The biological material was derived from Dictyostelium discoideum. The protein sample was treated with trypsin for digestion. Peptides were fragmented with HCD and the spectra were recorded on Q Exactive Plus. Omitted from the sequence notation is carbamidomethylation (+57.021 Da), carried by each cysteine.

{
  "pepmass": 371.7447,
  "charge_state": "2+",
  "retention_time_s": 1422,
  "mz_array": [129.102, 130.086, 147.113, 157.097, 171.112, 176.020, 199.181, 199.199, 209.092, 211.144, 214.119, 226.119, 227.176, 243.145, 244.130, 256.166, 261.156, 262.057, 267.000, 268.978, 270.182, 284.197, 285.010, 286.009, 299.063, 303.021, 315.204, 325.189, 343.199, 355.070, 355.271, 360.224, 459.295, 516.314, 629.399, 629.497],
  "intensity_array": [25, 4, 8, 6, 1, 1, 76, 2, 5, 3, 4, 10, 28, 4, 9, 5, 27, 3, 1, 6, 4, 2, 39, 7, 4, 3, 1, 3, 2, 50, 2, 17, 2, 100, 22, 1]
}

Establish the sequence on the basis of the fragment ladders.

Precursor record: m/z 371.7447 | charge 2+ | neutral mass 741.475 Da.

Starting from water plus a proton (19.018), the y series reads from the C-terminus:
y1 147.113: +128.095 = K
y2 261.156: +114.043 = N
y3 360.224: +99.068 = V
y4 459.295: +99.071 = V
y5 516.314: +57.019 = G
y6 629.399: +113.085 = L/I
From the final y ion to the full peptide (MH+): 113.08 = L/I

b ladder (N-terminus first), start = proton (1.007):
b2 227.176: +226.169 = tentatively L/I + L/I
b3 284.197: +57.021 = G

This spectrum was matched to LLGVVNK, which has a computed mass of 741.475 Da. The mass differences alone cannot distinguish L from I.

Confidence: 99%
Peaks accounted for:
147.11  y1
261.16  y2
360.22  y3
459.30  y4
516.31  y5
629.40  y6
315.20  y6 2+
227.18  b2
284.20  b3
129.10  y1-H2O
130.09  y1-NH3
243.15  y2-H2O
244.13  y2-NH3
343.20  y3-NH3
199.18  a2
157.10  int(GV)
171.11  int(LG)
214.12  int(VN)
256.17  int(GVV)
270.18  int(LGV)